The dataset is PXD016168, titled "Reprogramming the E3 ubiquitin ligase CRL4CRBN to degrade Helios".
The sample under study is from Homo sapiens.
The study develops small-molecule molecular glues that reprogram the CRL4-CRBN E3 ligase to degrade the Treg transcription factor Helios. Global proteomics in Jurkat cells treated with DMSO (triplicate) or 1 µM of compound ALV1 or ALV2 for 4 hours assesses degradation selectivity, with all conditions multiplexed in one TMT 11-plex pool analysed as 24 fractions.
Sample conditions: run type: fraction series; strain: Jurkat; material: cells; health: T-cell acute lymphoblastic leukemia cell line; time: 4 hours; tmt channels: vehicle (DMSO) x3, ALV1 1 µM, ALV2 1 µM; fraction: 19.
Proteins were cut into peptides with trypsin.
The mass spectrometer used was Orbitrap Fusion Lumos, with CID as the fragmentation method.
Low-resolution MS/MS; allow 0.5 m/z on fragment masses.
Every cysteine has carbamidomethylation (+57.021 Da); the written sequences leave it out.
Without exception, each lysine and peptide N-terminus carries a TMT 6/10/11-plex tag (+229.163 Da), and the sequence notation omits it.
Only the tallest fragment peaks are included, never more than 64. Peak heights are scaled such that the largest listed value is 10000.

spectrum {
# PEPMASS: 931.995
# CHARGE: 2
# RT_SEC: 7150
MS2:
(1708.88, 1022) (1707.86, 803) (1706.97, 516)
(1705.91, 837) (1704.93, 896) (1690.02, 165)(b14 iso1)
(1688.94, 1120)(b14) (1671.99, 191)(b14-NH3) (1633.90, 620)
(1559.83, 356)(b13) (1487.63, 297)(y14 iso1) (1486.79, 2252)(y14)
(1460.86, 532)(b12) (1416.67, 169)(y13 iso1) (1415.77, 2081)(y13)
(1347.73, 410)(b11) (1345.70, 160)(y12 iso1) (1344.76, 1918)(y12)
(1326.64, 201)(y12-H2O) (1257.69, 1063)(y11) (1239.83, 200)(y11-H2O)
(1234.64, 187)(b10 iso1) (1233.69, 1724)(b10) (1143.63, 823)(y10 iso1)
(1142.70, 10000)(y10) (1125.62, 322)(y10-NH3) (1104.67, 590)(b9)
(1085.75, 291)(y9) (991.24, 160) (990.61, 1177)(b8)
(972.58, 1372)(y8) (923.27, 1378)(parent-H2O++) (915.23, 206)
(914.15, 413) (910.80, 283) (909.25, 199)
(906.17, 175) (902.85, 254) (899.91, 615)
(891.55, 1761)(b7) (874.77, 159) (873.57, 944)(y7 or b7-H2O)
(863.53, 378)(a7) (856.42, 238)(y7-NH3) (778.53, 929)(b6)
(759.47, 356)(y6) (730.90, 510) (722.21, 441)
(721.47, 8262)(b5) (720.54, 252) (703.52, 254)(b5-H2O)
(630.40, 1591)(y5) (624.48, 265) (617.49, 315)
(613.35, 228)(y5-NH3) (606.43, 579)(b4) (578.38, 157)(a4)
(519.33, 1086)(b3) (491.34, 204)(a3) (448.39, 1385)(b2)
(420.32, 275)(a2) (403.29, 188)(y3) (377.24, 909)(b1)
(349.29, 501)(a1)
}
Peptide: FAASDGIVNENLVER
Probability: 99%
PTMs: only the fixed ones; Intensity explained: 85%; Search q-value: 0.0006; Measured neutral mass: 1861.975 Da; Peptide ends: one end was not made by the enzyme; Order not shown by the fragments: none